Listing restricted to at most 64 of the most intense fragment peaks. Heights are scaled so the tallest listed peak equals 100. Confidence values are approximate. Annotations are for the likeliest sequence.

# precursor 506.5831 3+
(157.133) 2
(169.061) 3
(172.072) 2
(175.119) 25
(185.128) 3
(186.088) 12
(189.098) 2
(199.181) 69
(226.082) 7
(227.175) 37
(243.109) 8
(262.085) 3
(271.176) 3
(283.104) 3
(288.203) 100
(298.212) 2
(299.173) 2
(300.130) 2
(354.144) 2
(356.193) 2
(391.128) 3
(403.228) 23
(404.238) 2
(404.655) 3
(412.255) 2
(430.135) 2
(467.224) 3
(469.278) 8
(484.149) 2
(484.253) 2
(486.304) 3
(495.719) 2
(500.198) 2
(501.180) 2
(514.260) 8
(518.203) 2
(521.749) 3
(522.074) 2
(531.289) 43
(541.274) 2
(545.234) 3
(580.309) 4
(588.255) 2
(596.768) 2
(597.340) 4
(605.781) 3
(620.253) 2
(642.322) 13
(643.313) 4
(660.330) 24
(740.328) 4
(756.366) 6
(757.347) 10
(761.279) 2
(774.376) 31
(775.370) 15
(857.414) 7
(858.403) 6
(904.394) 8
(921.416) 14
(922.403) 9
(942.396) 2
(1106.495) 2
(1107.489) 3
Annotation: 175.119 y1 +R; 288.203 y2 +I; 403.228 y3 +D; 531.289 y4 +Q; 660.330 y5 +E; 774.376 y6 +N; 921.416 y7 +M[+15.9949]; 1106.495 y9 +GQ; 227.175 b2 +IL; 298.212 b3 +A; 412.255 b4 +N; 469.278 b5 +G; 597.340 b6 +Q; 271.176 y2-NH3; 514.260 y4-NH3; 642.322 y5-H2O; 756.366 y6-H2O; 757.347 y6-NH3; 857.414 y7-CH4SO; 545.234 y9-NH3++; 580.309 b6-NH3; 199.181 a2; 157.133 internal LA-CO; 172.072 internal NG; 185.128 internal LA; 186.088 internal AN; 243.109 internal ANG; 262.085 internal M[+15.9949]N; 299.173 internal LAN; 300.130 internal NGQ; 356.193 internal LANG; 391.128 internal M[+15.9949]NE
Best candidate: ILANGQM[+15.9949]NEQDIR (99%)
Molecular formula: C61H104N20O23S; From protein: Dual specificity mitogen-activated protein kinase kinase 5 (MAP2K5, Q13163); Residues: 155-167; Residues the ladder does not order: none

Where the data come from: The sample was prepared from Homo sapiens. Proteins were subjected to digestion with trypsin. How were the ions fragmented? By HCD.